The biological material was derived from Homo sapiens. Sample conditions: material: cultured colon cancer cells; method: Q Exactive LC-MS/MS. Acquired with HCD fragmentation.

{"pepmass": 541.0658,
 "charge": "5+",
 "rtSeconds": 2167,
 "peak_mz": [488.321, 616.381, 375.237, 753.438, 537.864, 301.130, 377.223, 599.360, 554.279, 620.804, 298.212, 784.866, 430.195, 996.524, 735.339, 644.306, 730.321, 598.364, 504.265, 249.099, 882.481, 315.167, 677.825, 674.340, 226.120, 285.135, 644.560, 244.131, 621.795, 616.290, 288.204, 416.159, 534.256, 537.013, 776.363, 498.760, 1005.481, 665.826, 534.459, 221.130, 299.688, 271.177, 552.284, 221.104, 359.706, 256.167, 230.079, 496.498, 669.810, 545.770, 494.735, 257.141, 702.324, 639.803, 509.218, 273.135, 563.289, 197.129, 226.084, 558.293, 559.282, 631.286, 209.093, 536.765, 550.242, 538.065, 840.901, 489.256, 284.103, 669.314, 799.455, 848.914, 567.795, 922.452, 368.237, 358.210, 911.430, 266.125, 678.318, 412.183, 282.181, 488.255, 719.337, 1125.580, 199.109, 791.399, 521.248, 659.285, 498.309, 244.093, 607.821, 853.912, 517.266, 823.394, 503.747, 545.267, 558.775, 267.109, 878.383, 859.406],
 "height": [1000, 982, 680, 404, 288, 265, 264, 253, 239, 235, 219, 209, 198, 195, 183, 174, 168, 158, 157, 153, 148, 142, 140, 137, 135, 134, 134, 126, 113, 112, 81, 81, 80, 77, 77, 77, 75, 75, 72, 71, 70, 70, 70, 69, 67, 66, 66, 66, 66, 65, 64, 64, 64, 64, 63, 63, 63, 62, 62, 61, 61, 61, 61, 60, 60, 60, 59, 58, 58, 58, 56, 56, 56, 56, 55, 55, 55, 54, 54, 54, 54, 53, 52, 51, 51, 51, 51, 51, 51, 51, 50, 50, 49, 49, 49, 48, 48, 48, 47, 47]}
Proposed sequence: KADKDYHFKVDNDENEHQLSLR - confident
Theoretical neutral mass: 2700.2892 Da
From protein: Nucleophosmin (NPM1, P06748)
Location: 24-45
Organism: Homo sapiens
Peaks accounted for:
- 226.084: internal EN-H2O
- 230.079: internal DN
- 244.093: internal EN
- 244.131: internal DK
- 249.099: internal EH-H2O
- 257.141: internal HF-CO
- 266.125: internal HQ
- 267.109: internal EH
- 271.177: y(2)-NH3
- 273.135: internal YH-CO
- 285.135: internal HF
- 288.204: y(2)
- 299.688: y(5)-H2O²⁺
- 301.130: internal YH
- 315.167: b(3)
- 358.210: y(3)-NH3
- 375.237: y(3)
- 377.223: y(6)²⁺
- 416.159: internal DYH
- 430.195: internal ADKD
- 488.321: y(4)
- 494.735: b(8)-NH3²⁺
- 498.760: y(8)²⁺
- 554.279: y(9)-H2O²⁺
- 558.293: b(5)
- 558.775: b(9)-NH3²⁺
- 559.282: b(9)-NH3²⁺ iso1
- 563.289: y(9)²⁺
- 598.364: y(5)-H2O
- 599.360: y(5)-NH3
- 607.821: b(10)-H2O²⁺
- 616.381: y(5)
- 620.804: y(10)²⁺
- 665.826: b(11)-NH3²⁺
- 669.314: y(11)-NH3²⁺
- 669.810: y(11)-NH3²⁺ iso1
- 674.340: b(11)²⁺
- 677.825: y(11)²⁺
- 735.339: y(12)²⁺
- 753.438: y(6)
- 776.363: b(19)³⁺
- 784.866: y(13)²⁺
- 848.914: y(14)²⁺
- 882.481: y(7)
- 922.452: y(15)²⁺
- 996.524: y(8)
- 1005.481: b(8)
- 1125.580: y(9)